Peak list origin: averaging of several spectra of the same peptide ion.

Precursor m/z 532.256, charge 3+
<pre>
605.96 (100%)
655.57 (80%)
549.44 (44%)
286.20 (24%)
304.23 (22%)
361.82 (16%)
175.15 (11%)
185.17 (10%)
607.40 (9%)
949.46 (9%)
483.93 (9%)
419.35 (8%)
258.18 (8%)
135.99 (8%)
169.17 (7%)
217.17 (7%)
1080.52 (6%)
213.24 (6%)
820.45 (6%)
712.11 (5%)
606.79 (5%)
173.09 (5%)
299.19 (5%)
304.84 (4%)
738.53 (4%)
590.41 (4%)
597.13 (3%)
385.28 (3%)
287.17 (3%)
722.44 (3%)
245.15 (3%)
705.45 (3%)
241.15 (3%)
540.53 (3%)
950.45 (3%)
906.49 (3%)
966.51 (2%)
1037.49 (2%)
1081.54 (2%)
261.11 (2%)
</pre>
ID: DGLVLMEDDFRER (high)
Formula: C67H107N19O24S
Calculated mass: 1593.7457 Da
Annotated peaks: 175.15 y1, 304.23 y2, 607.40 y4, 722.44 y5, 361.82 y5++, 419.35 y6++, 966.51 y7, 483.93 y7++, 549.44 y8++, 605.96 y9++, 655.57 y10++, 712.11 y11++, 173.09 b2, 286.20 b3, 385.28 b4, 590.41 y4-NH3, 705.45 y5-NH3, 820.45 y6-NH3, 949.46 y7-NH3, 1080.52 y8-NH3, 258.18 a3, 950.45 y7-NH3 iso1, 1081.54 y8-NH3 iso1

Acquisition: The sample comes from Zea mays. Fragmentation mode: HCD. Fragments were measured at unit resolution, so match them within 0.5 m/z.